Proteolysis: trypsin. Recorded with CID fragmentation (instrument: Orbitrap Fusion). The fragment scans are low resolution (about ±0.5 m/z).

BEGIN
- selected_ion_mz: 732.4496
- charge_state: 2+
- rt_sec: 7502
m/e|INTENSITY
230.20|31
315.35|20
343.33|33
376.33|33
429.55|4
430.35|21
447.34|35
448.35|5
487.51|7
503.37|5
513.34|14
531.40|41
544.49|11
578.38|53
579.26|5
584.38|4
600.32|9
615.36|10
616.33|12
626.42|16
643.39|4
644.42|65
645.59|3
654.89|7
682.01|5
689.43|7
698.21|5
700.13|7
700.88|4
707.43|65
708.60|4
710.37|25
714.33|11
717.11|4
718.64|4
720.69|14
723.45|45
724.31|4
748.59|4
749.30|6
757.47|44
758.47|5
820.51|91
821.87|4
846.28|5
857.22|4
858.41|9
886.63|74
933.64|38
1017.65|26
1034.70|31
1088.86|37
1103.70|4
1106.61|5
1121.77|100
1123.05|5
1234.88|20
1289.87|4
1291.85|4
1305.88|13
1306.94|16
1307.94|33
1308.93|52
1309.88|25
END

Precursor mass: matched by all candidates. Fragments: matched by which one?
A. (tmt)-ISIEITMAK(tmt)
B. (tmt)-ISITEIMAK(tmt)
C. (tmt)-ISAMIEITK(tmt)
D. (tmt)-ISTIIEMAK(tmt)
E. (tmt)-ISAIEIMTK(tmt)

D = (tmt)-ISTIIEMAK(tmt). For the b and y ions, the match counts are 10 for A, 12 for B, 6 for C, 16 for D and 6 for E.

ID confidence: 99%
Identified fragments: a1 = 315.35 | b1 = 343.33 | y1 = 376.33 | b2 = 430.35 | y2 = 447.34 | y2 M+1 = 448.35 | a3 = 503.37 | b3-H2O = 513.34 | b3 = 531.40 | y3 = 578.38 | y3 M+1 = 579.26 | b4-H2O = 626.42 | b4 = 644.42 | b4 M+1 = 645.59 | y4-H2O = 689.43 | y4 = 707.43 | y4 M+1 = 708.60 | parent-H2O^2+ = 723.45 | b5 = 757.47 | b5 M+1 = 758.47 | y5 = 820.51 | b6 = 886.63 | y6 = 933.64 | b7 = 1017.65 | y7 = 1034.70 | y8-H2O = 1103.70 | y8 = 1121.77